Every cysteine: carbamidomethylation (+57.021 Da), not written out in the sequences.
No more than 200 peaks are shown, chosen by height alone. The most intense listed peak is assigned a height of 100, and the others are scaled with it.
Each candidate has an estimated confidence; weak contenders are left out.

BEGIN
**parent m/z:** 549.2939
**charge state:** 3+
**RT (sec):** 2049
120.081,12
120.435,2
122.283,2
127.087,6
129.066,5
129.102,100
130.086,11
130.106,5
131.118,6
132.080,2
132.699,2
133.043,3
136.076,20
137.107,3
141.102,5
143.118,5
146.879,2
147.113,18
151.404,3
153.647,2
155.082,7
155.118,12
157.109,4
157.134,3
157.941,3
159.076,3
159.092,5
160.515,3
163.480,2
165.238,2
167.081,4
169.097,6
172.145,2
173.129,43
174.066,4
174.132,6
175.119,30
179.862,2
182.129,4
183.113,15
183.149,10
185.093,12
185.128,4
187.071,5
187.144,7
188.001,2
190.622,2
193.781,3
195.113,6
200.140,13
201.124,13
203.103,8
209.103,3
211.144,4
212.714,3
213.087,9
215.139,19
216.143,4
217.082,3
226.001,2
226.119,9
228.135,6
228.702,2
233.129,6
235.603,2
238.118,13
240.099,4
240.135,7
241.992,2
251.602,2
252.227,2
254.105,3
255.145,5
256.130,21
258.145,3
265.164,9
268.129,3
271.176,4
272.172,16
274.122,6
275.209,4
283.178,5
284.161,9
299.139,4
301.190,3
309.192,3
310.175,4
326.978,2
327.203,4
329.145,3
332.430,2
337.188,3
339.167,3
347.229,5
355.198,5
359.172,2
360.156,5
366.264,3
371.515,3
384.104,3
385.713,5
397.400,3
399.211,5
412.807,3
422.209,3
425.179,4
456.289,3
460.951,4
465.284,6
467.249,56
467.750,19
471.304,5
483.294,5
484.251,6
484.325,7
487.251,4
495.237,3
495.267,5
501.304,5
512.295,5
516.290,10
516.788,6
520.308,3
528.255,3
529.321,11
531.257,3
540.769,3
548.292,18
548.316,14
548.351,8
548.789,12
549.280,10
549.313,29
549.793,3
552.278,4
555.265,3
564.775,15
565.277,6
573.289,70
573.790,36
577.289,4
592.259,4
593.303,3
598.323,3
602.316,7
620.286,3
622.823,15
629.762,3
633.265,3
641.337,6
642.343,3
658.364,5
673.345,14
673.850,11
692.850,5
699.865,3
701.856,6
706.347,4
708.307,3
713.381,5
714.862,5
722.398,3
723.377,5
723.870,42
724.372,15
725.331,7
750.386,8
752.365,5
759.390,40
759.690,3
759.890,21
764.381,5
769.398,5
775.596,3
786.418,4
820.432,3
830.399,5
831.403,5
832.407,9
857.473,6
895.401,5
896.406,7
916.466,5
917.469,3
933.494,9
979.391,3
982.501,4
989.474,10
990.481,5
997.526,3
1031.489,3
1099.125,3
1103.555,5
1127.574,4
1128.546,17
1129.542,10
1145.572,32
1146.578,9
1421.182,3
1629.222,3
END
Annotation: 120.081 = F immonium; 157.109 = y1-H2O; 172.145 = a2; 173.129 = internal TV-CO; 174.132 = internal TV-CO iso1; 175.119 = y1; 182.129 = b2-H2O; 183.113 = b2-NH3; 185.093 = internal PD-CO; 200.140 = b2; 201.124 = internal TV; 203.103 = internal TT; 213.087 = internal PD; 255.145 = y2-NH3; 265.164 = y4^2; 272.172 = y2; 283.178 = b3-H2O; 284.161 = b3-NH3; 301.190 = b3; 360.156 = internal PDF; 467.249 = y7^2; 467.750 = y7^2 iso1; 483.294 = b5-H2O; 484.251 = internal ETRP; 501.304 = b5; 512.295 = y4-NH3; 529.321 = y4; 564.775 = y9-NH3^2; 565.277 = y9-NH3^2 iso1; 573.289 = y9^2; 573.790 = y9^2 iso1; 622.823 = y10^2; 641.337 = y5-NH3; 642.343 = y5-NH3 iso1; 658.364 = y5; 673.345 = y11^2; 673.850 = y11^2 iso1; 713.381 = b7; 714.862 = y12-H2O^2; 723.870 = y12^2; 724.372 = y12^2 iso1; 750.386 = y13-H2O^2; 759.390 = y13^2; 759.890 = y13^2 iso1; 769.398 = y6-NH3; 786.418 = y6; 916.466 = y7-NH3; 917.469 = y7-NH3 iso1; 933.494 = y7; 1031.489 = y8-NH3; 1128.546 = y9-NH3; 1129.542 = y9-NH3 iso1; 1145.572 = y9; 1146.578 = y9 iso1
Call: KATTVPDFQETRPR
Confidence: 0.99
Molecular formula: C71H116N22O23 | Protein: Endophilin-B2 (SH3GLB2, Q9NR46) | Location: 185-198 | Protein's organism: Homo sapiens

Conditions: The sample was prepared from Homo sapiens. Recorded for this sample: clinical group: histologically normal; time: fetal; material: liver; extract: basic reversed-phase peptide fractionation; method: basic reversed-phase fractionation, LTQ Orbitrap Elite; fraction: 21. Fragmentation was done with HCD.